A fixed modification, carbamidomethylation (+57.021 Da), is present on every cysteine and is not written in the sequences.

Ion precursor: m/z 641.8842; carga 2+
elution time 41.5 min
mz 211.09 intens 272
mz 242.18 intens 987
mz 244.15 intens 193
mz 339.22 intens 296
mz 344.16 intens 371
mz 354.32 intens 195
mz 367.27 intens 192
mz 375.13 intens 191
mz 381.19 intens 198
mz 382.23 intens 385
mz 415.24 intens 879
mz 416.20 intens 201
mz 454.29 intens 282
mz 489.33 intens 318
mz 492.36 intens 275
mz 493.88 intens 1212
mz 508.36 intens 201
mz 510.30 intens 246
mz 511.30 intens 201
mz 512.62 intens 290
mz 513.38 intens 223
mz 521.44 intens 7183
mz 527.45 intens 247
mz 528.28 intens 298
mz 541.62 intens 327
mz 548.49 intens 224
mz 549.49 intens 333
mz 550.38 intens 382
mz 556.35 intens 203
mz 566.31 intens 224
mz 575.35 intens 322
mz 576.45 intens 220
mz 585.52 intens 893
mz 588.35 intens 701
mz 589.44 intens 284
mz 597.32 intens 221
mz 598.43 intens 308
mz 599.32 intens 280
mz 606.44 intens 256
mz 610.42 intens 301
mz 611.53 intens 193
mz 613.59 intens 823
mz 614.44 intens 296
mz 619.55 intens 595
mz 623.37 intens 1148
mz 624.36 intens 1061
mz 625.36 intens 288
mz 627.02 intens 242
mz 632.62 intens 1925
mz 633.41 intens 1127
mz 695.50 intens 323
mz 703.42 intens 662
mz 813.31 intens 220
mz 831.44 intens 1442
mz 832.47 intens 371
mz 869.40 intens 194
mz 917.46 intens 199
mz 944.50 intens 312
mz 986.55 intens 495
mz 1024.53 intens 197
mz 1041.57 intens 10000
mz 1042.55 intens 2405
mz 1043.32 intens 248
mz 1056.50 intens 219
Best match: LKPIQDVNSLR (confidence 0.99)
Calculated mass: 1281.7405 Da
Explained intensity: 62%
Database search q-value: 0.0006
Neutral mass: 1281.754 Da
Peptide ends: one end was not made by the enzyme
Residues whose order the peaks leave open: N8-R11
Assignments: 489.33 y4, 588.35 y5, 703.42 y6, 831.44 y7, 944.50 y8, 1041.57 y9, 521.44 y9(2+), 585.52 y10(2+), 242.18 b2, 339.22 b3, 695.50 b6, 1024.53 y9-17, 632.62 p-18(2+), 589.44 y5 iso1, 832.47 y7 iso1, 1042.55 y9 iso1

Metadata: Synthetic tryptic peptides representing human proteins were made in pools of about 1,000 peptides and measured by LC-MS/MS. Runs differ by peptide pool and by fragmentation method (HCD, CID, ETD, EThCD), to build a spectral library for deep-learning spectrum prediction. How were the spectra acquired? On Orbitrap Fusion ETD, using CID. Low-resolution MS/MS; allow 0.5 m/z on fragment masses. Material: synthetic peptides.